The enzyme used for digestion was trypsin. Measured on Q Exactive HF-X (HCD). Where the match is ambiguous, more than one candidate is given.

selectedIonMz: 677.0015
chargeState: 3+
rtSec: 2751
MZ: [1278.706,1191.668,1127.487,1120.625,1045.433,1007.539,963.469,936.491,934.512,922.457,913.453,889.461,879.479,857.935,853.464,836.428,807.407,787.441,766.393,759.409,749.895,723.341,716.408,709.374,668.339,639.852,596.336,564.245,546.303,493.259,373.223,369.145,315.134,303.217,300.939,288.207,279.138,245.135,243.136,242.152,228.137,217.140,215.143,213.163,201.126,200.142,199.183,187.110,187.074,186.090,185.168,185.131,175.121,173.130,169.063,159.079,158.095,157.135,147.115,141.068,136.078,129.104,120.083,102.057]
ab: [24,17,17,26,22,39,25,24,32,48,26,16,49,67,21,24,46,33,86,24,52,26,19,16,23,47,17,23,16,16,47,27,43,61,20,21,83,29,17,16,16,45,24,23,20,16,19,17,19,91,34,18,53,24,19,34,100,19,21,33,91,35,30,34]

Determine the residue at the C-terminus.
That is arginine (R).

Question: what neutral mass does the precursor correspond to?
A neutral mass of 2027.983 Da follows from (m/z − 1.00728) × 3.

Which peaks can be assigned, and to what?
175.121 = y1 +R, 303.217 = y2 +K, 546.303 = y4 +QD, 709.374 = y5 +Y, 766.393 = y6 +G, 879.479 = y7 +L, 1007.539 = y8 +Q, 1120.625 = y9 +L, 1191.668 = y10 +A, 596.336 = y10++, 1278.706 = y11 +S, 639.852 = y11++, 749.895 = y13++ +GY, 807.407 = y14++ +D, 857.935 = y15++ +T, 922.457 = y16++ +E, 186.090 = b2 +NA, 315.134 = b3 +E, 913.453 = y16-H2O++, 169.063 = b2-NH3, 158.095 = a2, 141.068 = internal SA-H2O, 157.135 = internal AL-CO, 159.079 = internal SA, 185.131 = internal AL, 242.152 = internal LQ, 102.057 = E immonium, 136.078 = Y immonium

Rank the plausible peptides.
  NAETDGYSALQLGYQDKR 0.99

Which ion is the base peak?
The ion at m/z 158.095 is a2, corresponding to the first 2 residues (NA), charge 1+, minus CO.

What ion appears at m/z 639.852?
Ion y11++ is the peak at m/z 639.852: the last 11 residues (SALQLGYQDKR), charge 2+.